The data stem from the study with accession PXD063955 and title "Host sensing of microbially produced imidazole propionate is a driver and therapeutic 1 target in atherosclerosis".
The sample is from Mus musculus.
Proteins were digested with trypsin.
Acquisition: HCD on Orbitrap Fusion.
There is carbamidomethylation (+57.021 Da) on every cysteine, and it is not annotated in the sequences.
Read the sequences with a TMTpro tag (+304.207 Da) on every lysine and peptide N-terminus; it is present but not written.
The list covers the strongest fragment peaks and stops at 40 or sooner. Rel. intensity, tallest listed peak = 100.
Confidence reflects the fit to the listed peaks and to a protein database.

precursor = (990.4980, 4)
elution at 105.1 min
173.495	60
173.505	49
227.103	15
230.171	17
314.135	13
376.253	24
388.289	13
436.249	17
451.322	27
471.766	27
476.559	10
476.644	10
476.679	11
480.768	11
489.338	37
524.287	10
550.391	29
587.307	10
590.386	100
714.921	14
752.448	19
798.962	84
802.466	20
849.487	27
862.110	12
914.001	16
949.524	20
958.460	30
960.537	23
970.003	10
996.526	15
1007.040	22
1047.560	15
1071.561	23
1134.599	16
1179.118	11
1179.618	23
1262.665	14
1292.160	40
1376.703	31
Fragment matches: 227.103: internal PE, 314.135: internal TPD, 376.253: b1, 451.322: y1, 489.338: b2, 550.391: y2, 590.386: b3, 714.921: y7^2, 752.448: y4, 798.962: y9^2, 802.466: b5, 849.487: y10^2, 914.001: y11^2, 949.524: y12^2, 960.537: b7, 996.526: y6, 1007.040: y13^2, 1047.560: b8, 1071.561: y14^2, 1134.599: b9, 1179.118: y16^2, 1179.618: y16^2 M+1, 1262.665: b11, 1292.160: y18^2, 1376.703: b12
Best match: ALTPDSASSGANPESQEDAETPAKEDSDVK
Confidence in the match: very strong
Lower-ranked matches: nothing close
Mods: only the fixed ones | Calculated monoisotopic mass: 3957.9749 Da | Error: -3.0 ppm | Intensity explained: 70% | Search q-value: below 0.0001